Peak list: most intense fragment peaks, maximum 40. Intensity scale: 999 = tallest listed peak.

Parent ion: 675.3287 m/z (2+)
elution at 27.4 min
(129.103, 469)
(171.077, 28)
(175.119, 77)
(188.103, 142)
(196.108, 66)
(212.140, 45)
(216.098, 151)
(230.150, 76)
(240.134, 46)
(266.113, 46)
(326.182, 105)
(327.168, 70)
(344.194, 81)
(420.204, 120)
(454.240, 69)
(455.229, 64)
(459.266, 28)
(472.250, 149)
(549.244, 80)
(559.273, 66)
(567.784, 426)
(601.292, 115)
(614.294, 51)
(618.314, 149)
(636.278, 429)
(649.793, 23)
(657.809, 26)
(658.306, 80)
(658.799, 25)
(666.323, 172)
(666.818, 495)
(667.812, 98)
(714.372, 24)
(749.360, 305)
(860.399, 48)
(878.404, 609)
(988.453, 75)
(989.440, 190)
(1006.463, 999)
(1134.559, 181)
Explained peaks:
175.119	y1 +R
420.204	y3 +MN
549.244	y4 +E
636.278	y5 +S
749.360	y6 +I
878.404	y7 +E
1006.463	y8 +Q
1134.559	y9 +K
567.784	y9++
618.314	y10++ +T
216.098	b2 +NT
344.194	b3 +K
472.250	b4 +Q
601.292	b5 +E
714.372	b6 +I
860.399	y7-H2O
988.453	y8-H2O
989.440	y8-NH3
559.273	y9-NH3++
326.182	b3-H2O
327.168	b3-NH3
454.240	b4-H2O
455.229	b4-NH3
188.103	a2
666.323	parent-H2O++
666.818	parent-NH3++
212.140	internal-TK-H2O
230.150	internal-TK
Proposed sequence: NTKQEISEMNR - 99%
Modifications: none; Formula: C53H92N18O21S; Error: +1.7 ppm; Explained intensity: 85%; Backbone bonds with an ion: 9 of 10; Source protein: Keratin, type II cytoskeletal 75 (KRT75, O95678); Position in protein: 362-372; Order not shown by the fragments: M9-N10

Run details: Material from Homo sapiens was analysed. Enzymatic digestion was performed using trypsin. Spectra were acquired by HCD fragmentation.